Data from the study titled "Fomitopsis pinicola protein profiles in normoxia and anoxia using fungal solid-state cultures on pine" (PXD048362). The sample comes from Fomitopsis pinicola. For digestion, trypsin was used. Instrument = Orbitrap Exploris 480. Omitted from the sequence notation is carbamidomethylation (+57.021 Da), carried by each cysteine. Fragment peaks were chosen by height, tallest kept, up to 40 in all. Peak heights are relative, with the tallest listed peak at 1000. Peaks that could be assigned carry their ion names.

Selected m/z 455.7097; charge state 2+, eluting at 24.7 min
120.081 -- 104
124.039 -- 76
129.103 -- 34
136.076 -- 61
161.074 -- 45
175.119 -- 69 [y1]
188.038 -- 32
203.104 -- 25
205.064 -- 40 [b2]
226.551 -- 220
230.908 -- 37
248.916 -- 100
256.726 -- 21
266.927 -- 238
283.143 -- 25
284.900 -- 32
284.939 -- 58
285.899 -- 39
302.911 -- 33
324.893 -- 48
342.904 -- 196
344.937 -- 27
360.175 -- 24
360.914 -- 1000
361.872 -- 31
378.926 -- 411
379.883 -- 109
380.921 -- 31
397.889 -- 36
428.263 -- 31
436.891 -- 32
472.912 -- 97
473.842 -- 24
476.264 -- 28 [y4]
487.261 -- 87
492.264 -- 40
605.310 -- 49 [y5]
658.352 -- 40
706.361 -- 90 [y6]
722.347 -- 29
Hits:
1. GM(+15.99)TEAVMR 0.90
Modified residues: oxidation on M2 | Precursor mass error: +0.0 ppm | Measured neutral mass: 909.405 Da | Order not shown by the fragments: G1-M2, A5-M7